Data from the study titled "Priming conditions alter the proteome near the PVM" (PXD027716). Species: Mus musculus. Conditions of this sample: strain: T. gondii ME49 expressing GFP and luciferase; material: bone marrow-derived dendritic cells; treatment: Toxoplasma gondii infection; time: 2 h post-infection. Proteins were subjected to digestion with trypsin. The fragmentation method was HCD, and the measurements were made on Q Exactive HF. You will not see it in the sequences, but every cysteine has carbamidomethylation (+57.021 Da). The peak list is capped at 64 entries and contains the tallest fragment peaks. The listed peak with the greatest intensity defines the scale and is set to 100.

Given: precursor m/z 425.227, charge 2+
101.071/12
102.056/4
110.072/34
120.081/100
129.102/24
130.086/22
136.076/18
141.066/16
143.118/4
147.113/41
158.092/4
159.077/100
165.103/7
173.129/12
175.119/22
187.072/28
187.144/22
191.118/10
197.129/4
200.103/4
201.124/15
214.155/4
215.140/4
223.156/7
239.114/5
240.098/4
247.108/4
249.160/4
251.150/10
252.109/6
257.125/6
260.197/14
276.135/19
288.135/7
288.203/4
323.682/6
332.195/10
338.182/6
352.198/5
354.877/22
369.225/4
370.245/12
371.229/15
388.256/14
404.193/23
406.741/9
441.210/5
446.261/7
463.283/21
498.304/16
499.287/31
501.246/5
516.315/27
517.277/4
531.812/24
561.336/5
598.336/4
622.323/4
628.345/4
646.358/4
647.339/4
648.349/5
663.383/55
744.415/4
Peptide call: DAFQQIK [99%]
Modified residues: none | Calculated monoisotopic mass: 848.4392 Da | Bond coverage: 5 of 6 | Protein's organism: Mus musculus
Assignments: F immonium = 120.081, a2 = 159.077, y5 = 663.383, y1 = 147.113, y4-17 = 499.287, b2 = 187.072, y4 = 516.315, y1-18 = 129.102, internal FQQ = 404.193, y1-17 = 130.086, internal FQ = 276.135, y4-18 = 498.304, y3-17 = 371.229, y2 = 260.197, y3 = 388.256, Q immonium = 101.071, y3-18 = 370.245, y5^2 = 332.195, internal QQ = 257.125, y5-17^2 = 323.682, internal FQQI = 517.277, y5-17 = 646.358